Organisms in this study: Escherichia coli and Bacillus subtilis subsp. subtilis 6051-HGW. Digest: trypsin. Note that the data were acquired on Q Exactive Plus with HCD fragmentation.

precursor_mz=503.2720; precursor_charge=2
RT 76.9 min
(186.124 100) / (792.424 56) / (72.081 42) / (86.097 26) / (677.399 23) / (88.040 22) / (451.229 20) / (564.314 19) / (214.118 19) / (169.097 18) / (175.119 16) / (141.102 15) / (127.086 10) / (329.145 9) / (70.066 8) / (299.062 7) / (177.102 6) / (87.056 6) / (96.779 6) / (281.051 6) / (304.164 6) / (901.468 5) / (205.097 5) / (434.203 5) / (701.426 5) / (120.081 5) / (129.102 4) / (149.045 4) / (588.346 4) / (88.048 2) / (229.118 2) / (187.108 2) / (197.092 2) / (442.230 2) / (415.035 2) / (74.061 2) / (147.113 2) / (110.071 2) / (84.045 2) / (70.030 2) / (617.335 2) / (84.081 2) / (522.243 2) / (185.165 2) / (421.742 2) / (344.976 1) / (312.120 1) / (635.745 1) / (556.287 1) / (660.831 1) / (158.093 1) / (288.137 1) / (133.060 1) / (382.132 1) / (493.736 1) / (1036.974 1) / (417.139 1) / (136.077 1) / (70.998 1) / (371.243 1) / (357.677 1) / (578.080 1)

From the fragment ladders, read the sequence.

In neutral form, the 2+ precursor at m/z 503.2720 has a mass of 1004.529 Da.

y series, read from the C-terminus, starting from water plus a proton (19.018):
y1 175.119: +156.101 = R
y2 304.164: +129.045 = E
y3 451.229: +147.065 = F
y4 564.314: +113.085 = L/I
y5 677.399: +113.085 = L/I
y6 792.424: +115.025 = D
Gap between the last y ion and the whole peptide (MH+): 213.11 = possibly G + R, or N + V (order not shown)

b ions, from the N-terminus, starting at a proton (1.007):
b2 214.118: +213.111 = possibly G + R, or N + V (order not shown)
b3 329.145: +115.027 = D
b4 442.230: +113.085 = L/I

Partial sequence: <gap 213.111>DLLFER. Each L may be isoleucine.

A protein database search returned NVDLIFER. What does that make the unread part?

NV accounts for the 213.111 gap (calc. 213.111).
The whole peptide comes to 1004.529 Da, against 1004.529 measured.

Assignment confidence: almost certain
Fragment annotation:
- 72.081: V immonium
- 84.045: E-18 immonium
- 86.097: L/I immonium
- 87.056: a1
- 88.040: D immonium
- 120.081: F immonium
- 158.093: y1-17
- 175.119: y1
- 186.124: a2
- 197.092: b2-17
- 214.118: b2
- 229.118: DL internal
- 304.164: y2
- 312.120: b3-17
- 329.145: b3
- 434.203: y3-17
- 442.230: b4
- 451.229: y3
- 564.314: y4
- 677.399: y5
- 792.424: y6